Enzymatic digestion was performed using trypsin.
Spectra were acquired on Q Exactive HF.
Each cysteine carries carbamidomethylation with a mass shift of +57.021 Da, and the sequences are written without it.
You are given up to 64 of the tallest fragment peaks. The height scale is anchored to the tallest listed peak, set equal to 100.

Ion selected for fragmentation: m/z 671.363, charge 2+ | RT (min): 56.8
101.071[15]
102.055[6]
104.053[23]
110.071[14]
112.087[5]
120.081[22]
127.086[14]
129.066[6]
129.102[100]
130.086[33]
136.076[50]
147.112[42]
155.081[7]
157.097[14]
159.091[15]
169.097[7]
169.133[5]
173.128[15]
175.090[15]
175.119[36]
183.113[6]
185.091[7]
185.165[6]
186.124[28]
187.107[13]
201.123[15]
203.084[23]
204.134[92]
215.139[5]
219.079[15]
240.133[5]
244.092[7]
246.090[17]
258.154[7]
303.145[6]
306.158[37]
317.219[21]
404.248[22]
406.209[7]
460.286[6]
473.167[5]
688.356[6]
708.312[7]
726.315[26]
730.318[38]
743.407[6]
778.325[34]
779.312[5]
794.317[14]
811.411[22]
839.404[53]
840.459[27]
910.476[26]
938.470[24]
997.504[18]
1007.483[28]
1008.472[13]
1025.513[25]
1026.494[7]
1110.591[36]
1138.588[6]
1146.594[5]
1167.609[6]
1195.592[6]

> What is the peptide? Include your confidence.
YRDFGSLVSLGK
Posterior probability: 0.99

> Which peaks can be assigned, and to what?
147.112 = y1 | 204.134 = y2 | 317.219 = y3 | 404.248 = y4 | 726.315 = b6 | 839.404 = b7 | 938.470 = b8 | 1025.513 = b9 | 1138.588 = b10 | 1195.592 = b11 | 129.102 = y1-H2O | 130.086 = y1-NH3 | 186.124 = y2-H2O | 187.107 = y2-NH3 | 303.145 = b2-NH3 | 708.312 = b6-H2O | 1007.483 = b9-H2O | 1008.472 = b9-NH3 | 811.411 = a7 | 910.476 = a8 | 997.504 = a9 | 1110.591 = a10 | 1167.609 = a11 | 112.087 = R-NH3 immonium | 120.081 = F immonium | 136.076 = Y immonium

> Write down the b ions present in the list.
b6, b7, b8, b9, b10 and b11.

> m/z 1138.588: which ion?
For m/z 1138.588, the assignment is b10: the first 10 residues (YRDFGSLVSL), charge 1+.